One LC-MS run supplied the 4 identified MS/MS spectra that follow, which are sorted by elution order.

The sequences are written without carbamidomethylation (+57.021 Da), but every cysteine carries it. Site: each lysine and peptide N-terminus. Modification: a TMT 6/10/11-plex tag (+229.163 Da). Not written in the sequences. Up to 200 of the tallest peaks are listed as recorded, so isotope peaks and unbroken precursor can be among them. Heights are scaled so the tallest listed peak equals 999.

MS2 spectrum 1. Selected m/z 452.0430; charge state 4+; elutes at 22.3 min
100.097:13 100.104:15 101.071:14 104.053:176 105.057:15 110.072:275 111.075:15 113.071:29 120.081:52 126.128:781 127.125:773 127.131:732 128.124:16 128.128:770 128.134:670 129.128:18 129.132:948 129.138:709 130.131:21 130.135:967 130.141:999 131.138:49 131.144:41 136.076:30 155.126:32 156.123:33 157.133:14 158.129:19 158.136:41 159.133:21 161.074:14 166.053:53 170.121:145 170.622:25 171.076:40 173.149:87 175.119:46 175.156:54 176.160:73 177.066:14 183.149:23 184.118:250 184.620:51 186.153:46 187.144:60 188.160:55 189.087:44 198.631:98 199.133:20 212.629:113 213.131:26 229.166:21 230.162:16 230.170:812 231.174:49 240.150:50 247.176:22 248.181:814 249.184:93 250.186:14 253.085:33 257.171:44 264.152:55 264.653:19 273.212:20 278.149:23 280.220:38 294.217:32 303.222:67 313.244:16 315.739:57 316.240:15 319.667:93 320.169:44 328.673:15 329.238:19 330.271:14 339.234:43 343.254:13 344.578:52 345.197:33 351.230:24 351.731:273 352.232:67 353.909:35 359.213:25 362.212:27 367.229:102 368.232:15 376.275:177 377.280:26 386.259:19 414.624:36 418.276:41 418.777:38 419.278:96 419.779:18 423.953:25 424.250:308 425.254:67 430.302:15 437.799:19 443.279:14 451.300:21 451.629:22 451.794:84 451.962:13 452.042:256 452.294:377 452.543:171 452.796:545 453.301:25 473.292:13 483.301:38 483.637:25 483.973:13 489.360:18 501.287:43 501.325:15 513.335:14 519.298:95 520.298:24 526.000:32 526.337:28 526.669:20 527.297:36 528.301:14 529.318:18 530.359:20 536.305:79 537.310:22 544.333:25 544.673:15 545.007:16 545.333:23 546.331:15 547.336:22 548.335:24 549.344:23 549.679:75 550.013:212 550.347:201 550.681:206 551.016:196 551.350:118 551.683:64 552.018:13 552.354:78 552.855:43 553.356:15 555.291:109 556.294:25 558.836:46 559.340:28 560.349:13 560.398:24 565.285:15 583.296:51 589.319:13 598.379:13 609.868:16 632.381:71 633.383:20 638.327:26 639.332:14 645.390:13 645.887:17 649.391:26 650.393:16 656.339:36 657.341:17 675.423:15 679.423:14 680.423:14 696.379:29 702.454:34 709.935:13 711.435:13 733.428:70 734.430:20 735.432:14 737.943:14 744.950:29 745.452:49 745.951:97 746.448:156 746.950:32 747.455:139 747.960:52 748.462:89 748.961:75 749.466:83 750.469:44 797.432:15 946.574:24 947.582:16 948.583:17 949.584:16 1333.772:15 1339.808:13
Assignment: KDKPLCK
Confidence: 0.90
Theoretical neutral mass: 1804.1416 Da
Cleavages seen: 6 of 6
Ions assigned: 126.128 tag reporter, 127.125 tag reporter, 127.131 tag reporter, 128.124 tag reporter, 128.128 tag reporter, 128.134 tag reporter, 129.128 tag reporter, 129.132 tag reporter, 129.138 tag reporter, 130.131 tag reporter, 130.135 tag reporter, 130.141 tag reporter, 131.138 tag reporter, 131.144 tag reporter, 230.170 cleaved tag, 231.174 cleaved tag iso1, 294.217 b1(2+), 351.731 b2(2+), 352.232 b2(2+) iso1, 353.909 b3(3+), 376.275 y1, 377.280 y1 iso1, 386.259 b4(3+), 423.953 b5(3+), 452.042 parent(4+), 452.294 parent(4+) iso1, 452.543 parent(4+) iso2, 530.359 b3(2+), 536.305 y2, 537.310 y2 iso1, 609.868 y6(2+), 649.391 y3, 650.393 y3 iso1, 702.454 b2, 746.448 y4, 747.455 y4 iso1, 748.462 y4 iso2, 749.466 y4 iso3

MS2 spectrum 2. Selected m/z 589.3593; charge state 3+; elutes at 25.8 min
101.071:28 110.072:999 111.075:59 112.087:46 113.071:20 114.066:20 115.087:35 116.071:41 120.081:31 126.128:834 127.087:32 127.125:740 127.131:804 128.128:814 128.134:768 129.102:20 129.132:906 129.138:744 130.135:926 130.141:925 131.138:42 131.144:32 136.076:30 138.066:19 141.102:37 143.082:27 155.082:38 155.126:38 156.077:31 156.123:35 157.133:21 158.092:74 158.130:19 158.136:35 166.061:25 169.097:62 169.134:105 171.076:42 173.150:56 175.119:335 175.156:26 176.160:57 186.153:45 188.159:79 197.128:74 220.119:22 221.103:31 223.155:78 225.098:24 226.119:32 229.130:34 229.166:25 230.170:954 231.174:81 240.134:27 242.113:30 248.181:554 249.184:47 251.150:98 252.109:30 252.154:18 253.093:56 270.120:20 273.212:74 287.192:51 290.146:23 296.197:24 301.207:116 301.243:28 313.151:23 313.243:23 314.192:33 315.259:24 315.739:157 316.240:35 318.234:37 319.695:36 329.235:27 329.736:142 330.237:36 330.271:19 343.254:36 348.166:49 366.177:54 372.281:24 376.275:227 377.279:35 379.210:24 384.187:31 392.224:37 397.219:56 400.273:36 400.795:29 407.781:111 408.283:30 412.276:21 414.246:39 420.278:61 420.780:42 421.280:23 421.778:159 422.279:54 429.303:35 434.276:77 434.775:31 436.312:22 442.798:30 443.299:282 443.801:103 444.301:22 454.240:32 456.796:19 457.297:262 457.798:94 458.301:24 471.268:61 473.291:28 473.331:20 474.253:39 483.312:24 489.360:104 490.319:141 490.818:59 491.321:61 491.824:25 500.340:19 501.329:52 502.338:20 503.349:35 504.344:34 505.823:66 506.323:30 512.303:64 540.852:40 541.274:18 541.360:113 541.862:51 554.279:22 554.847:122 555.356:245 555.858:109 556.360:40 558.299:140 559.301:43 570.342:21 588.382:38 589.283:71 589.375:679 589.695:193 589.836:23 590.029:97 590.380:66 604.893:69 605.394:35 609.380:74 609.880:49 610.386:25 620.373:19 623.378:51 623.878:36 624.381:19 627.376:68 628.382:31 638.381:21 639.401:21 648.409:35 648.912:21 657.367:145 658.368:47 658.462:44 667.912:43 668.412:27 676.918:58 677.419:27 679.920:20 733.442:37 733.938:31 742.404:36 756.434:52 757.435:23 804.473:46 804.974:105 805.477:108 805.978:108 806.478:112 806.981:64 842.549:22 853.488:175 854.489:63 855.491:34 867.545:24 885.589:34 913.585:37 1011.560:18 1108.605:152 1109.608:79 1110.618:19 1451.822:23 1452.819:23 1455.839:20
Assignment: AKPSAPVVSGPAAR
Confidence: 0.99
Theoretical neutral mass: 1765.0616 Da
Cleavages seen: 11 of 13
Ions assigned: 112.087 imm R-NH3, 126.128 tag reporter, 127.125 tag reporter, 127.131 tag reporter, 128.128 tag reporter, 128.134 tag reporter, 129.132 tag reporter, 129.138 tag reporter, 130.135 tag reporter, 130.141 tag reporter, 131.138 tag reporter, 131.144 tag reporter, 158.092 y1-NH3, 175.119 y1, 226.119 GPA internal, 229.130 y2-NH3, 230.170 cleaved tag, 231.174 cleaved tag iso1, 240.134 PAA internal, 242.113 SGP internal, 273.212 a1, 296.197 PVV internal, 301.207 b1, 313.151 SGPA internal, 329.736 b2(2+), 330.237 b2(2+) iso1, 397.219 y4-NH3, 414.246 y4, 421.778 b4(2+), 422.279 b4(2+) iso1, 454.240 y5-NH3, 457.297 b5(2+), 457.798 b5(2+) iso1, 458.301 b5(2+) iso2, 471.268 y5, 505.823 b6(2+), 506.323 b6(2+) iso1, 541.274 y6-NH3, 555.356 b7(2+), 555.858 b7(2+) iso1, 556.360 b7(2+) iso2, 558.299 y6, 559.301 y6 iso1, 604.893 b8(2+), 605.394 b8(2+) iso1, 639.401 b9-H2O(2+), 648.409 b9(2+), 648.912 b9(2+) iso1, 657.367 y7, 658.368 y7 iso1, 658.462 b2, 667.912 b10-H2O(2+), 668.412 b10-H2O(2+) iso1, 676.918 b10(2+), 677.419 b10(2+) iso1, 733.442 y13(2+), 733.938 y13(2+) iso1, 756.434 y8, 757.435 y8 iso1, 842.549 b4, 853.488 y9, 854.489 y9 iso1, 855.491 y9 iso2, 885.589 a5, 913.585 b5, 1011.560 y11, 1108.605 y12, 1109.608 y12 iso1, 1110.618 y12 iso2

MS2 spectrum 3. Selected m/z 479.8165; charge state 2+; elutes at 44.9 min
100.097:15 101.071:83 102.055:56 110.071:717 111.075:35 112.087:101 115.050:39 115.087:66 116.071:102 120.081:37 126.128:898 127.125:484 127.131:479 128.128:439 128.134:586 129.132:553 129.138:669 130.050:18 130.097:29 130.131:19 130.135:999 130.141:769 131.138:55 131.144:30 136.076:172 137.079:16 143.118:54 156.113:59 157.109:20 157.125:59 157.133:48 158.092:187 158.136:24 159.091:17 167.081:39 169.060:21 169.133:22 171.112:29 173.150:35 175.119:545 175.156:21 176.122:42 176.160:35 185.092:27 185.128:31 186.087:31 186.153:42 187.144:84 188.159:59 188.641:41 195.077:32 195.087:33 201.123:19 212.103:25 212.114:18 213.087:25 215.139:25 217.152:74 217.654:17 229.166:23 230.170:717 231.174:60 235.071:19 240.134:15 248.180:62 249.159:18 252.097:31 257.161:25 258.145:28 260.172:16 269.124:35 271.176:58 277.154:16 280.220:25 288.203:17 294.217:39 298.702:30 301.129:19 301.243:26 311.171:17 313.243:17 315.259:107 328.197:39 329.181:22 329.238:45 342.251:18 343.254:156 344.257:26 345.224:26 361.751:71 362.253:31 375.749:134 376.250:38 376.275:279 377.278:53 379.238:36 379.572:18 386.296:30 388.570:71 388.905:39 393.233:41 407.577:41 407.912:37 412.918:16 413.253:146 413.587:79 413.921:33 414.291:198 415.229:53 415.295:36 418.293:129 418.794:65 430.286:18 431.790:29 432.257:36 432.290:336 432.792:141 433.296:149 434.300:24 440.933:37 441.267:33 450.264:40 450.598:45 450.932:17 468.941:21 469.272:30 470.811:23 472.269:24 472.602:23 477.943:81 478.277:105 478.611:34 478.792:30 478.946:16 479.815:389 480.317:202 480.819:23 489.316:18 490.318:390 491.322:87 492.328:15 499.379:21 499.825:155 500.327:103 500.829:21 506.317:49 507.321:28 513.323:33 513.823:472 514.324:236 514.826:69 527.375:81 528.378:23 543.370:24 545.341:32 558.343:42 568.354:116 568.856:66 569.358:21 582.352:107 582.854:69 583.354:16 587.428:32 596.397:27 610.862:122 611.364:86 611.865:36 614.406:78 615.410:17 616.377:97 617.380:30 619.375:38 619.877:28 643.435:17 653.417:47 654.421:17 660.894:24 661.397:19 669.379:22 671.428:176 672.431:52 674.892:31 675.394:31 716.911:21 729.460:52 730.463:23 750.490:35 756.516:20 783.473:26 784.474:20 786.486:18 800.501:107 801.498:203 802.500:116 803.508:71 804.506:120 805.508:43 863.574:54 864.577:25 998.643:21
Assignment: LAISGLR
Confidence: 0.95
Theoretical neutral mass: 957.6174 Da
Cleavages seen: 6 of 6
Ions assigned: 112.087 imm R-NH3, 126.128 tag reporter, 127.125 tag reporter, 127.131 tag reporter, 128.128 tag reporter, 128.134 tag reporter, 129.132 tag reporter, 129.138 tag reporter, 130.131 tag reporter, 130.135 tag reporter, 130.141 tag reporter, 131.138 tag reporter, 131.144 tag reporter, 157.109 y1-H2O, 158.092 y1-NH3, 175.119 y1, 176.122 y1 iso1, 230.170 cleaved tag, 231.174 cleaved tag iso1, 240.134 ISG-H2O internal, 258.145 ISG internal, 271.176 y2-NH3, 288.203 y2, 315.259 a1, 328.197 y3-NH3, 329.181 AISG internal, 343.254 b1, 344.257 b1 iso1, 345.224 y3, 386.296 a2, 414.291 b2, 415.229 y4-NH3, 415.295 b2 iso1, 432.257 y4, 470.811 parent-H2O(2+), 479.815 parent(2+), 480.317 parent(2+) iso1, 480.819 parent(2+) iso2, 499.379 a3, 527.375 b3, 528.378 b3 iso1, 545.341 y5, 596.397 b4-H2O, 614.406 b4, 615.410 b4 iso1, 616.377 y6, 617.380 y6 iso1, 643.435 a5, 653.417 b5-H2O, 654.421 b5-H2O iso1, 671.428 b5, 672.431 b5 iso1

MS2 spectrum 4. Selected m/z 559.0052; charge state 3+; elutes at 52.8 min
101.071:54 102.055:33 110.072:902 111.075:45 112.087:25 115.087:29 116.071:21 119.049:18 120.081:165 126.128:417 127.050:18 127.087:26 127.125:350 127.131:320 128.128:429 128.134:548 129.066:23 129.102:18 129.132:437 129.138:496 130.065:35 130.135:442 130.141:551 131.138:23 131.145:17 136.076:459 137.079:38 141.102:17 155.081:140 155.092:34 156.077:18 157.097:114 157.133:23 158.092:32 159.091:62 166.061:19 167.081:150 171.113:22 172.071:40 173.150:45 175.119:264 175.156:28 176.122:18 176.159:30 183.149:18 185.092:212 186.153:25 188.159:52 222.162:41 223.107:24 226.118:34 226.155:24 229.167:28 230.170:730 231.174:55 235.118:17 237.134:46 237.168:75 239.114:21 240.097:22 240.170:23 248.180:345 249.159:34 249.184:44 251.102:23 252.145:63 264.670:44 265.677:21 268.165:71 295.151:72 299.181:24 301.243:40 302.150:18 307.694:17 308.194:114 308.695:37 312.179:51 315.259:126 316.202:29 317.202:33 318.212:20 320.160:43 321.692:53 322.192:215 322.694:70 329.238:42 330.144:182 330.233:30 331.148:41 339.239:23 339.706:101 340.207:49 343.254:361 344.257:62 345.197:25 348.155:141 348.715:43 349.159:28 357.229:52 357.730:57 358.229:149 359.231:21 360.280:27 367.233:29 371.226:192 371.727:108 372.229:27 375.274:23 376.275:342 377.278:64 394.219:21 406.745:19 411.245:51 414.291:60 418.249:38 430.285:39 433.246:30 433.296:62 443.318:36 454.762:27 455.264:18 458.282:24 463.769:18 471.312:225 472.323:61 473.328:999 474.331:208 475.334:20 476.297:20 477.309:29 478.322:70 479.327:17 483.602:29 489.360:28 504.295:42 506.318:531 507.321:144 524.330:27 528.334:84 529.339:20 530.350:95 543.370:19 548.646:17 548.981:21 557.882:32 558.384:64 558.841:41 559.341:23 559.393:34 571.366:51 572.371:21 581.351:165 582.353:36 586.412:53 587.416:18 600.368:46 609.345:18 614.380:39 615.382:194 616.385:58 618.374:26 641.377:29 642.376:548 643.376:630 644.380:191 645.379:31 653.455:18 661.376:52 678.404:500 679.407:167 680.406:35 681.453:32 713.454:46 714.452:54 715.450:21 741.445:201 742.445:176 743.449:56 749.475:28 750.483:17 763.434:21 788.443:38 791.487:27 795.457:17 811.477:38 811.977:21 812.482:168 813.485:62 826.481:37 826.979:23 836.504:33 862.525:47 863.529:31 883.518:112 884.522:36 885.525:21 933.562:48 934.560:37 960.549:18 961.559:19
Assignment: LYHVPSYLPK
Confidence: 0.99
Theoretical neutral mass: 1673.9911 Da
Cleavages seen: 9 of 9
Ions assigned: 110.072 imm H, 111.075 imm H iso1, 126.128 tag reporter, 127.125 tag reporter, 127.131 tag reporter, 128.128 tag reporter, 128.134 tag reporter, 129.132 tag reporter, 129.138 tag reporter, 130.135 tag reporter, 130.141 tag reporter, 131.138 tag reporter, 131.145 tag reporter, 136.076 imm Y, 137.079 imm Y iso1, 157.097 PS-CO internal, 167.081 PS-H2O internal, 185.092 PS internal, 223.107 SY-CO internal, 230.170 cleaved tag, 231.174 cleaved tag iso1, 237.134 HV internal, 237.168 y2(2+), 251.102 SY internal, 315.259 a1, 322.192 b3(2+), 322.694 b3(2+) iso1, 330.144 PSY-H2O internal, 331.148 PSY-H2O internal iso1, 343.254 b1, 344.257 b1 iso1, 348.155 PSY internal, 349.159 PSY internal iso1, 376.275 y1, 377.278 y1 iso1, 411.245 b5-H2O(2+), 454.762 b6-H2O(2+), 455.264 b6-H2O(2+) iso1, 458.282 y6-H2O(2+), 463.769 b6(2+), 473.328 y2, 474.331 y2 iso1, 475.334 y2 iso2, 478.322 a2, 479.327 a2 iso1, 506.318 b2, 507.321 b2 iso1, 586.412 y3, 587.416 y3 iso1, 615.382 a3, 616.385 a3 iso1, 643.376 b3, 644.380 b3 iso1, 645.379 b3 iso2, 749.475 y4, 750.483 y4 iso1, 836.504 y5, 933.562 y6, 934.560 y6 iso1

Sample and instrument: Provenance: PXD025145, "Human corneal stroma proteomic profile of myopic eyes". Organism(s): Homo sapiens. Sample details: run type: fraction series; material: corneal stroma tissue (surgical lenticule); clinical group: myopia; tmt channels: low myopia (3 pools) and high myopia (3 pools); fraction: fraction 14. The proteins had been digested by trypsin. Mass spectrometer: Q Exactive. Fragmentation method: HCD.